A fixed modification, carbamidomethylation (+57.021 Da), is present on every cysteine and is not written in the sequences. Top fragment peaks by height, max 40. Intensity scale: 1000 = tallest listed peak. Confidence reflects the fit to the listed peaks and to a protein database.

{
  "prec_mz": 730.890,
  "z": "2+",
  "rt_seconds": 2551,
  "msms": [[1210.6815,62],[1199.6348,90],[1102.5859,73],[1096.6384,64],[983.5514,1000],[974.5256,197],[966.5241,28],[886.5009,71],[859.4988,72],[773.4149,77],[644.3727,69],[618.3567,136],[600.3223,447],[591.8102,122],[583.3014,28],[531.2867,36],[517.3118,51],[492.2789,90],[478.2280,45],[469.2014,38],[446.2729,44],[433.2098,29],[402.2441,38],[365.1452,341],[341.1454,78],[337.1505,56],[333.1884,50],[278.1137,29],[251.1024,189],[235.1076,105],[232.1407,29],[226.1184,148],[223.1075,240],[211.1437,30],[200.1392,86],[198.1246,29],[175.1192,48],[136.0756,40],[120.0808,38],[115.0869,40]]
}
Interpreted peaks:
ion	m/z
y1 +R	175.1192
y3 +NL	402.2441
y4 +E	531.2867
y5 +L	644.3727
y6 +E	773.4149
y7 +L	886.5009
y8 +P	983.5514
y8 2+	492.2789
y9 +L	1096.6384
y10 +N	1210.6815
b2 +SY	251.1024
b3 +N	365.1452
b4 +L	478.2280
y8-NH3	966.5241
a2	223.1075
a3	337.1505
LP internal	211.1437
YN internal	278.1137
imm. Y	136.0756
Putative peptide: SYNLPLELENLR
Reliability: firm, 99%
Runners-up: nothing close
Modifications: none
Formula: C65H105N17O21
Theoretical neutral mass: 1459.7671 Da
Explained intensity: 57%
Bond coverage: 9 of 11
Taxon: Homo sapiens
Neutral mass: 1459.765 Da
Order not fixed by the main ion series: S1-Y2, N10-L11

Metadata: The sample was prepared from Homo sapiens. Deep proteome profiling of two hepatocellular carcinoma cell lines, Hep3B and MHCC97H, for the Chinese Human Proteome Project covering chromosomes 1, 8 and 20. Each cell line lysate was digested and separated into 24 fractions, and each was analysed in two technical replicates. Precursors were fragmented using HCD.